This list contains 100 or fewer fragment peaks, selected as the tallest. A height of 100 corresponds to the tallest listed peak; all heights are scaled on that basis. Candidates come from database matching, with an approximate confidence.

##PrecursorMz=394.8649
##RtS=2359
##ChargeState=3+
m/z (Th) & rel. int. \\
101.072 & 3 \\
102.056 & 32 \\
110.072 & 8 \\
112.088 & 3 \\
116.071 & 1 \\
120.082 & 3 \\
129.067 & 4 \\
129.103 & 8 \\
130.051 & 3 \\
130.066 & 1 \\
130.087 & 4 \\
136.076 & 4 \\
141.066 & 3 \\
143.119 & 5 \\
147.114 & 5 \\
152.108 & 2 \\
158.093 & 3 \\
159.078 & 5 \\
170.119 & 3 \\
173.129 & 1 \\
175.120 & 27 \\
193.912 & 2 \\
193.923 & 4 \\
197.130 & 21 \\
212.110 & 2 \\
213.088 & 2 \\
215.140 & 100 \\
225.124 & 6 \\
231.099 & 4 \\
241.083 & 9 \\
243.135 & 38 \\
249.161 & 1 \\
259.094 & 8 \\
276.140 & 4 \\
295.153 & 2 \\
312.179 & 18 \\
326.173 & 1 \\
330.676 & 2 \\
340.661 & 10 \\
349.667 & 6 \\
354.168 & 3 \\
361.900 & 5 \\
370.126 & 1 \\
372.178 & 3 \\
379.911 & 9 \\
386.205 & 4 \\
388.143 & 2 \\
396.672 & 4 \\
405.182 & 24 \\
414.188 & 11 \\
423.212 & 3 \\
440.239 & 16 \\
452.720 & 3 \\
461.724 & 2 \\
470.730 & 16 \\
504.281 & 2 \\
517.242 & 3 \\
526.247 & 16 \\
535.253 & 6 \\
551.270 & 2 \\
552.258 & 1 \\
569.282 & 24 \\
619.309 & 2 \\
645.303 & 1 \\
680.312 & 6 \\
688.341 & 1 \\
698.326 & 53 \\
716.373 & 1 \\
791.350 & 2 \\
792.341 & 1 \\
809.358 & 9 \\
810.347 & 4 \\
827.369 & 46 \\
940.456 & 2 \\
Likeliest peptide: LQ(deam)LEEEQHR [almost certain, 99%]
Modifications: deamidation on Q2; Calculated mass: 1181.5677 Da; Matched intensity: 80%; Stretches of unproven order: none
Matched peaks:
215.14: a2
698.33: y5
827.37: y6
243.14: b2
102.06: immonium E
175.12: y1
405.18: y6-H2O++
569.28: y4
312.18: y2
440.24: y3
526.25: y8-H2O++
470.73: y7++
414.19: y6++
340.66: y5-H2O++
241.08: int. EE-H2O
809.36: y6-H2O
110.07: immonium H
259.09: int. EE
349.67: y5++
680.31: y5-H2O
225.12: b2-H2O
535.25: y8++
810.35: y6-NH3
231.10: int. EE-CO
276.14: y4-H2O++
354.17: int. Q(deam)LE-H2O
101.07: immonium Q
158.09: y1-NH3
423.21: y3-NH3
112.09: immonium R-NH3
372.18: int. Q(deam)LE
461.72: y7-H2O++
212.11: y3-NH3++
551.27: y4-H2O
940.46: y7
295.15: y2-NH3
552.26: y4-NH3

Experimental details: Source organism: Homo sapiens. Conditions of this sample: material: saliva; clinical group: healthy; fraction: 4. The digestion used trypsin. The data were collected using HCD fragmentation.